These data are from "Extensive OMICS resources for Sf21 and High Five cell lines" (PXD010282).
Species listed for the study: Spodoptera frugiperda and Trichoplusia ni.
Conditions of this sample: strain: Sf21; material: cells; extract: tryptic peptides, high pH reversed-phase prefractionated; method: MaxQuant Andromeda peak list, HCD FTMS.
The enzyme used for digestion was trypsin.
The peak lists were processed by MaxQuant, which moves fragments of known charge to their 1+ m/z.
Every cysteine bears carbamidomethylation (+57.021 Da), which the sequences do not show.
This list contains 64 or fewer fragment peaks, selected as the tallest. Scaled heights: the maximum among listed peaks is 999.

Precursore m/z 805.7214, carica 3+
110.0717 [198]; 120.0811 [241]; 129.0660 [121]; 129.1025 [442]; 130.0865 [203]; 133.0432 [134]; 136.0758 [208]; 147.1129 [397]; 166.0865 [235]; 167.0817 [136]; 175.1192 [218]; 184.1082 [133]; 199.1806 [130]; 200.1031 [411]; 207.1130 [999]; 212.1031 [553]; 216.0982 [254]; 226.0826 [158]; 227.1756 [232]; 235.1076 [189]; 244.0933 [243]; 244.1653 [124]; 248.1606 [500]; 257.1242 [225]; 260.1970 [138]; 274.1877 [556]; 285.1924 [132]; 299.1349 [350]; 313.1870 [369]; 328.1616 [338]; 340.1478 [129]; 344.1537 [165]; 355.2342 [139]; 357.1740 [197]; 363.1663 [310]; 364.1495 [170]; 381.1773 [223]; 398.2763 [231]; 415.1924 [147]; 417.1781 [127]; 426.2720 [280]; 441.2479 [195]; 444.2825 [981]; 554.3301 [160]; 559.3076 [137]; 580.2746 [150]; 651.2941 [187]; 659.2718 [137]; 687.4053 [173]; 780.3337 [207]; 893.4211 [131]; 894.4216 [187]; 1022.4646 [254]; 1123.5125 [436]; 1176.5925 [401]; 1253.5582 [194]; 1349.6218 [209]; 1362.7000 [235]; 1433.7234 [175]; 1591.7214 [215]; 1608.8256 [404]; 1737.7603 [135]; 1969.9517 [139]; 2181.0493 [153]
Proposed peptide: SFPNSYNTAASVCESIKDPVTK
Reliability: 90%
Competing matches: -
Modified residues: only the fixed ones | Formula: C104H163N27O37S | Mass error: -0.0 ppm | Matched intensity: 39% | Bond coverage: 10 of 21 | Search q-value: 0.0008 | Protein: mRNA-capping enzyme (LOC118281851, A0A2H1VYM1) | Position in protein: 540-561 | Organism: Spodoptera frugiperda | Order not fixed by the main ion series: S1-F2, P3-N4, S5-A9, S11-V12, C13-I16, P19-V20
What each peak is:
110.0717 [198] = unknown; 120.0811 [241] = Imm-F; 129.0660 [121] = unknown; 129.1025 [442] = y1-H2O; 130.0865 [203] = y1-NH3; 133.0432 [134] = Imm-C(cam); 136.0758 [208] = Imm-Y; 147.1129 [397] = y1; 166.0865 [235] = unknown; 167.0817 [136] = unknown; 175.1192 [218] = unknown; 184.1082 [133] = unknown; 199.1806 [130] = unknown; 200.1031 [411] = unknown; 207.1130 [999] = a2; 212.1031 [553] = unknown; 216.0982 [254] = unknown; 226.0826 [158] = unknown; 227.1756 [232] = unknown; 235.1076 [189] = b2; 244.0933 [243] = unknown; 244.1653 [124] = unknown; 248.1606 [500] = y2; 257.1242 [225] = unknown; 260.1970 [138] = unknown; 274.1877 [556] = unknown; 285.1924 [132] = unknown; 299.1349 [350] = internal PNS; 313.1870 [369] = unknown; 328.1616 [338] = unknown; 340.1478 [129] = unknown; 344.1537 [165] = unknown; 355.2342 [139] = unknown; 357.1740 [197] = unknown; 363.1663 [310] = unknown; 364.1495 [170] = unknown; 381.1773 [223] = unknown; 398.2763 [231] = unknown; 415.1924 [147] = unknown; 417.1781 [127] = unknown; 426.2720 [280] = y4-H2O; 441.2479 [195] = unknown; 444.2825 [981] = y4; 554.3301 [160] = unknown; 559.3076 [137] = y5; 580.2746 [150] = unknown; 651.2941 [187] = unknown; 659.2718 [137] = unknown; 687.4053 [173] = y6; 780.3337 [207] = unknown; 893.4211 [131] = unknown; 894.4216 [187] = unknown; 1022.4646 [254] = unknown; 1123.5125 [436] = unknown; 1176.5925 [401] = y10; 1253.5582 [194] = unknown; 1349.6218 [209] = unknown; 1362.7000 [235] = y12; 1433.7234 [175] = y13; 1591.7214 [215] = unknown; 1608.8256 [404] = unknown; 1737.7603 [135] = unknown; 1969.9517 [139] = y18; 2181.0493 [153] = y20